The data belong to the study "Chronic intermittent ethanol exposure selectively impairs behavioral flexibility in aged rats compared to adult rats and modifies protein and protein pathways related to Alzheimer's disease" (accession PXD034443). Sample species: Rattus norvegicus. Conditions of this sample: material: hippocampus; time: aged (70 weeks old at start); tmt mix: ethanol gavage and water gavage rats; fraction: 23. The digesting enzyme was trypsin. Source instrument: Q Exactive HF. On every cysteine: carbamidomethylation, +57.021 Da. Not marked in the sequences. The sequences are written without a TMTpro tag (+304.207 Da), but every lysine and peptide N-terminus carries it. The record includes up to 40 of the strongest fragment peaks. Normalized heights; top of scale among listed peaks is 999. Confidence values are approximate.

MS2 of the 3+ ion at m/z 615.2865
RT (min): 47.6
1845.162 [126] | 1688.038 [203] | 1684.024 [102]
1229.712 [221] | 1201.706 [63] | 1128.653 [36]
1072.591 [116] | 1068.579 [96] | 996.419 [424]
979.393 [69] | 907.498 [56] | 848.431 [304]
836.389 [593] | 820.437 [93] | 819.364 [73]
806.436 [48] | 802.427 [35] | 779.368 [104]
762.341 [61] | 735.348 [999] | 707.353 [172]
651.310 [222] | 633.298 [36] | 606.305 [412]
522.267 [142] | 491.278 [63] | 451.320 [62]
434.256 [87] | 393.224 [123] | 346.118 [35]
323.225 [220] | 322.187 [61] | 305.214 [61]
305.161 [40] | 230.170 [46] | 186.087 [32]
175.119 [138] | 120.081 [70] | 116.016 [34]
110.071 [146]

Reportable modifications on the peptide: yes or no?
No, none to report.

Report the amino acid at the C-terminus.
R, that is, arginine.

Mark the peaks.
120.081 [imm(F)]; 175.119 [y(1)]; 186.087 [GQ internal]; 305.161 [y(2)-NH3]; 305.214 [intact tag]; 322.187 [y(2)]; 346.118 [CGQ internal]; 393.224 [y(3)]; 434.256 [b(1)]; 491.278 [b(2)]; 522.267 [y(4)]; 606.305 [b(3)]; 633.298 [y(5)-H2O]; 651.310 [y(5)]; 707.353 [a(4)]; 735.348 [b(4)]; 762.341 [y(6)-NH3]; 779.368 [y(6)]; 819.364 [y(7)-NH3]; 820.437 [a(5)]; 836.389 [y(7)]; 848.431 [b(5)]; 979.393 [y(8)-NH3]; 996.419 [y(8)]

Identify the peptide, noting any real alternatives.
EGDELCGQEEAFR, probability 0.99